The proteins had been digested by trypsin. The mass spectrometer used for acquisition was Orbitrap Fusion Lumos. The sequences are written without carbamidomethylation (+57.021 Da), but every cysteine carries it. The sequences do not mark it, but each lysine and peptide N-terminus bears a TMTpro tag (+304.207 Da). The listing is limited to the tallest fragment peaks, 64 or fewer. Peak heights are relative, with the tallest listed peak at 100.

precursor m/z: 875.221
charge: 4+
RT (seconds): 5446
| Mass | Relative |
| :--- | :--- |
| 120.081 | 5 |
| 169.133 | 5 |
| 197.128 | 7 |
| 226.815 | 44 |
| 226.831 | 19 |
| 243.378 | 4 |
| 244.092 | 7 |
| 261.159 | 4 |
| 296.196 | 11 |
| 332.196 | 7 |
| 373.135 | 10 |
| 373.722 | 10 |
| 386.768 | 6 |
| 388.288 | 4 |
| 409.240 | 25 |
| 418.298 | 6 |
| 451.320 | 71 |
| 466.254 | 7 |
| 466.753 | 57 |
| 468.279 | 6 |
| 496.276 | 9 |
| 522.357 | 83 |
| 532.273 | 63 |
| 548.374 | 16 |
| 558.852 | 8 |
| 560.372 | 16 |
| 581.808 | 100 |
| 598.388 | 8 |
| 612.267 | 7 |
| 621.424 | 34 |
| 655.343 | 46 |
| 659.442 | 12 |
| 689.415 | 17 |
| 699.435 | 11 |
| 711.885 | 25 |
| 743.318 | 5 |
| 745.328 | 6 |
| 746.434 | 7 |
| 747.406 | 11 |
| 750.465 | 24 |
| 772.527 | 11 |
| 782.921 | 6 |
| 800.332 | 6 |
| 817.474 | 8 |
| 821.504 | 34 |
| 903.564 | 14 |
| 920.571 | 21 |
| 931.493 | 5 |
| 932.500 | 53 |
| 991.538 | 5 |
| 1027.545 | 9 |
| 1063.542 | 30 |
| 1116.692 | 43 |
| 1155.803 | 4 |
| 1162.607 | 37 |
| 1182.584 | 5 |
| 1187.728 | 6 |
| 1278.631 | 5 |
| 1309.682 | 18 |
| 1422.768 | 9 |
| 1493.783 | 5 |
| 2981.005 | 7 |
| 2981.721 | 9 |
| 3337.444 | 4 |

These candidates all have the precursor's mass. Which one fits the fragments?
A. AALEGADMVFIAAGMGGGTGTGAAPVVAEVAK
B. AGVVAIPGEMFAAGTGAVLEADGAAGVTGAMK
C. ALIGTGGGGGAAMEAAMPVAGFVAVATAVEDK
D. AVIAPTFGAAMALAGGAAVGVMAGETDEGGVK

A, i.e. AALEGADMVFIAAGMGGGTGTGAAPVVAEVAK. Matched b and y fragment ions: 19 for A, 1 for B, 2 for C and 2 for D.

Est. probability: 99%
Ions assigned:
mz,ion
451.320,y1
522.357,y2
621.424,y3
750.465,y4
821.504,y5
920.571,y6
1116.692,y8
558.852,y8^2
1187.728,y9
560.372,b3
689.415,b4
746.434,b5
817.474,b6
932.500,b7
1063.542,b8
1162.607,b9
1309.682,b10
1422.768,b11
1493.783,b12
169.133,int. PV-28
197.128,int. PV
244.092,int. GAD
261.159,int. FI
296.196,int. PVV
332.196,int. FIA
373.135,int. EGAD
496.276,int. PVVAE
120.081,immonium F